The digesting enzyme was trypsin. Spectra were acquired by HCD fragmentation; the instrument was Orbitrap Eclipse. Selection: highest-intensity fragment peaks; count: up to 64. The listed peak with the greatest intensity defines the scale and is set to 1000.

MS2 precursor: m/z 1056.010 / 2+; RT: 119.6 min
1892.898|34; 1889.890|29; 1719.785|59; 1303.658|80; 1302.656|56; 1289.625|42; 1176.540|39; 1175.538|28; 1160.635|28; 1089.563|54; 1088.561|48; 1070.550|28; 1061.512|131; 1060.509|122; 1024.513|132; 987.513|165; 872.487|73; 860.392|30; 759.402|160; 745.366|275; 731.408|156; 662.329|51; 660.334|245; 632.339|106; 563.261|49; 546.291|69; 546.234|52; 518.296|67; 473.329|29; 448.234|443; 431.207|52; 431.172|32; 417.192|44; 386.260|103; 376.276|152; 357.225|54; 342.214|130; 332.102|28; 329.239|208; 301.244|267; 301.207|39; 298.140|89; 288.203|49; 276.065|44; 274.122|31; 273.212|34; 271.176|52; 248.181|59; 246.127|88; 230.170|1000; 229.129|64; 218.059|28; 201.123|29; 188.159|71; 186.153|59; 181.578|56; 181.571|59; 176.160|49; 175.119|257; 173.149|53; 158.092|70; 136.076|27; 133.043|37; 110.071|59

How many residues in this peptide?
Residue count: 16.

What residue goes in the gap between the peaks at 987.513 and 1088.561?
The residue matching the gap of 101.048 is threonine (T), residue mass 101.048.

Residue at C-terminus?
It is arginine (R).

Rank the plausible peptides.
[TMT6plex]-VGC[Carbamidomethyl]NVLDTVDM[Oxidation]VDC[Carbamidomethyl]LR (99%)

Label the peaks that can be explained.
| m/z | ion |
|---|---|
| 133.043 | imm C(cam) |
| 158.092 | y1-17 |
| 175.119 | y1 |
| 201.123 | internal-TV |
| 218.059 | internal-GC[Carbamidomethyl] |
| 230.170 | whole tag |
| 246.127 | internal-C[Carbamidomethyl]L-28 |
| 271.176 | y2-17 |
| 274.122 | internal-C[Carbamidomethyl]L |
| 276.065 | internal-DC[Carbamidomethyl] |
| 288.203 | y2 |
| 301.244 | a1 |
| 329.239 | b1 |
| 332.102 | internal-GC[Carbamidomethyl]N |
| 386.260 | b2 |
| 431.172 | internal-GC[Carbamidomethyl]NV |
| 431.207 | y3-17 |
| 448.234 | y3 |
| 518.296 | a3 |
| 546.234 | y4-17 |
| 546.291 | b3 |
| 563.261 | y4 |
| 632.339 | a4 |
| 660.334 | b4 |
| 662.329 | y5 |
| 731.408 | a5 |
| 745.366 | y6-64 |
| 759.402 | b5 |
| 860.392 | y7-64 |
| 872.487 | b6 |
| 987.513 | b7 |
| 1060.509 | y9-64 |
| 1061.512 | y9-64 isotope |
| 1070.550 | b8-18 |
| 1088.561 | b8 |
| 1089.563 | b8 isotope |
| 1175.538 | y10-64 |
| 1176.540 | y10-64 isotope |
| 1302.656 | b10 |
| 1303.658 | b10 isotope |

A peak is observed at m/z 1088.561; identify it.
Ion b8 is the peak at m/z 1088.561: the first 8 residues (VGCNVLDT), charge 1+.

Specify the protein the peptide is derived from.
Neuroligin-3 (Nlgn3, Q8BYM5), residues 315 to 330 (shared; other genes: 1).

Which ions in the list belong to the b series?
b1, b2, b3, b4, b5, b6, b7, b8 and b10.